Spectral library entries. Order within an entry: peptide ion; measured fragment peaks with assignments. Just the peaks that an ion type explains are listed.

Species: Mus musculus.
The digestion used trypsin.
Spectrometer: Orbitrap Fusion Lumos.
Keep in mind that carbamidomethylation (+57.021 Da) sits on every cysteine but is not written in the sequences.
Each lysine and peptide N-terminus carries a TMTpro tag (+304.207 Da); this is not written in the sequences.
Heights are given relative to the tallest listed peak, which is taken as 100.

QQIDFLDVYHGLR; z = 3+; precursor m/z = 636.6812
110.071; 100 [immonium H]
120.080; 69 [immonium F]
136.075; 54 [immonium Y]
175.118; 36 [y1]
305.214; 78 [tag ion]
433.272; 39 [b1]
561.331; 47 [b2]
645.347; 24 [y5]
744.415; 30 [y6]
789.442; 45 [b4]
859.441; 50 [y7]
P(correct): 0.99

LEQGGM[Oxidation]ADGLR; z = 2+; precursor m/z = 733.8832
158.092; 14 [y1-NH3]
175.118; 35 [y1]
305.214; 16 [tag ion]
328.198; 6 [y3-NH3]
345.224; 100 [y3]
390.303; 7 [a1]
418.298; 18 [b1]
460.250; 4 [y4]
531.288; 10 [y5]
547.341; 11 [b2]
675.399; 5 [b3]
701.883; 38 [parent-CH4SO^2+]
728.367; 6 [y8-CH4SO]
789.441; 6 [b5]
856.428; 9 [y9-CH4SO]
872.477; 6 [b6-CH4SO]
985.467; 8 [y10-CH4SO]
1058.543; 7 [b8-CH4SO]
P(correct): 0.99

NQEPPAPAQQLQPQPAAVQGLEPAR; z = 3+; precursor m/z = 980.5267
141.102; 6 [internal-PA-CO]
169.097; 11 [internal-PA]
175.119; 8 [y1]
226.118; 10 [internal-QP]
240.134; 7 [internal-APA]
257.124; 5 [internal-QQ]
266.150; 8 [internal-PPA]
297.156; 19 [internal-PAQ]
326.182; 6 [y3-NH3]
343.208; 21 [y3]
419.257; 10 [b1]
425.214; 15 [internal-PAQQ]
538.298; 6 [internal-PAQQL]
547.315; 18 [b2]
562.298; 5 [internal-PPAPAQ]
642.356; 7 [y6]
648.363; 12 [a3]
676.358; 79 [b3]
770.415; 9 [y7]
773.410; 12 [b4]
869.478; 9 [y8]
913.504; 13 [a6]
940.516; 6 [y9]
941.499; 48 [b6]
1108.607; 55 [y11]
1237.652; 5 [b9]
1333.719; 100 [y13]
1444.753; 9 [y14-NH3]
1461.775; 8 [y14]
1574.857; 5 [y15]
P(correct): 0.99

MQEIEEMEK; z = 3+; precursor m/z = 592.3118
241.082; 10 [internal-EE-H2O]
259.092; 8 [internal-EE]
305.214; 18 [tag ion]
436.255; 29 [b1]
451.320; 63 [y1]
562.352; 15 [y2-H2O]
564.313; 30 [b2]
580.362; 35 [y2]
665.361; 12 [a3]
693.355; 100 [b3]
711.402; 17 [y3]
806.439; 22 [b4]
840.444; 8 [y4]
935.481; 21 [b5]
1064.523; 12 [b6]
P(correct): 0.99